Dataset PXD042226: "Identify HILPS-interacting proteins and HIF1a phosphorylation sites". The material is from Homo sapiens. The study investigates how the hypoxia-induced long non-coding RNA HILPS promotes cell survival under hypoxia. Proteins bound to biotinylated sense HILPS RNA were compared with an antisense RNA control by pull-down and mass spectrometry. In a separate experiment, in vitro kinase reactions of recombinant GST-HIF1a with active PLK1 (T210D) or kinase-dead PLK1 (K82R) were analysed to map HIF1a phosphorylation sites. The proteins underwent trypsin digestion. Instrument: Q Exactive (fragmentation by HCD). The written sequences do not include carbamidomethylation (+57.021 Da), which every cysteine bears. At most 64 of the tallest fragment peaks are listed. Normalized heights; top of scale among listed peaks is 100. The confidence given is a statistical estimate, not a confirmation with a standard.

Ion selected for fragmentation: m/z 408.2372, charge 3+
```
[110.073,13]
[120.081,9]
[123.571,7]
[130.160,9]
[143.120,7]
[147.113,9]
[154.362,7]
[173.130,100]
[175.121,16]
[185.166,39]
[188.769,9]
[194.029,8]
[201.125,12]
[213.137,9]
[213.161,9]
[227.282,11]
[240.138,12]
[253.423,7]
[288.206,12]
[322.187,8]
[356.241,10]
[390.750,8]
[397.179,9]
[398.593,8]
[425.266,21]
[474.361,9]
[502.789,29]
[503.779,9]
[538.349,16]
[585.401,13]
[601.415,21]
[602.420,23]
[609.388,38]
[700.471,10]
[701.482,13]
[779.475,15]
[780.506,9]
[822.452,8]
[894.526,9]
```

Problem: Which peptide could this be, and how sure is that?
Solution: SLQDGLALHIR - near certain

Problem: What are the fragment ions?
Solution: 175.121 y1, 288.206 y2, 425.266 y3, 213.137 y3²⁺, 538.349 y4, 609.388 y5, 894.526 y8, 201.125 b2, 502.789 y9-H2O²⁺, 173.130 a2, 322.187 int ALH, 110.073 H immonium

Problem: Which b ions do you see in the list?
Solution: b2.